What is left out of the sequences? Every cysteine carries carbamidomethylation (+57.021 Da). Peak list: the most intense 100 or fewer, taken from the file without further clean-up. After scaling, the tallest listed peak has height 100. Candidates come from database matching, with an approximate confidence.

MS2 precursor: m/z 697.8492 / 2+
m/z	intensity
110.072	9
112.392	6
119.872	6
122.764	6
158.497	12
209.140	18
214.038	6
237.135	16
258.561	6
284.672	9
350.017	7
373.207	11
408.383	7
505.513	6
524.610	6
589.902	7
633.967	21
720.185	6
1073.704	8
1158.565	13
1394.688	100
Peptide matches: {"HVEQALNETPEK": 0.60}
Observed mass: 1393.684 Da
Annotation:
m/z 373.207: y3
m/z 1158.565: y10
m/z 237.135: b2
m/z 209.140: a2
m/z 1394.688: parent
m/z 110.072: imm H

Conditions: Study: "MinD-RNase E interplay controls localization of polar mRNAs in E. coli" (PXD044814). This one is from Escherichia coli. Sample conditions: strain: chi1488 (minicell-producing); material: minicells (cell poles); extract: anti-GFP pull-down of MS2-GFP-bound RNA, on-bead tryptic digest. Cleavage enzyme: trypsin. Instrument used: Q Exactive Plus. Charge deconvolution was applied to those fragments whose charge was readable.